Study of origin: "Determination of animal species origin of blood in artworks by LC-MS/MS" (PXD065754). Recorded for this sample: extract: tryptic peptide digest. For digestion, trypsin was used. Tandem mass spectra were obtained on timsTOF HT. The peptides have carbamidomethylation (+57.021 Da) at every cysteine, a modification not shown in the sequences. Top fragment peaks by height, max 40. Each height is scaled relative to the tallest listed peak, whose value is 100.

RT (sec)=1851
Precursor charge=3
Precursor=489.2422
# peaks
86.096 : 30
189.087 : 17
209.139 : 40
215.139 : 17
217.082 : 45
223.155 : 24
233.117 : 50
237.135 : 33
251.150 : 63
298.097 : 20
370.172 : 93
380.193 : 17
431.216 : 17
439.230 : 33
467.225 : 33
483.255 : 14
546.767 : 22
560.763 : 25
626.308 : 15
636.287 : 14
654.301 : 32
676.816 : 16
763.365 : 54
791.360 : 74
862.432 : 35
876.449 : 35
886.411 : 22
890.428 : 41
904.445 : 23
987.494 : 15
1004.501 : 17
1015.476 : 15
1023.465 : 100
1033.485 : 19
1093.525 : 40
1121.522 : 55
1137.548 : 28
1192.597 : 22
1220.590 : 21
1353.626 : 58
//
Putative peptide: LSELHCDKLHVD
Chance of being right: 99%
Modified residues: only the fixed ones; Molecular formula: C62H100N18O21S; Calculated mass: 1464.7031 Da; Explained intensity: 28%; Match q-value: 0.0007; Stretches of unproven order: S2-L4, C6-K8, V11-D12
Ions assigned: 86.096: imm L/I, 233.117: y2, 370.172: y3, 380.193: internal-ELH, 467.225: internal-SELH, 483.255: y4, 676.816: y11^2, 886.411: y7, 1023.465: y8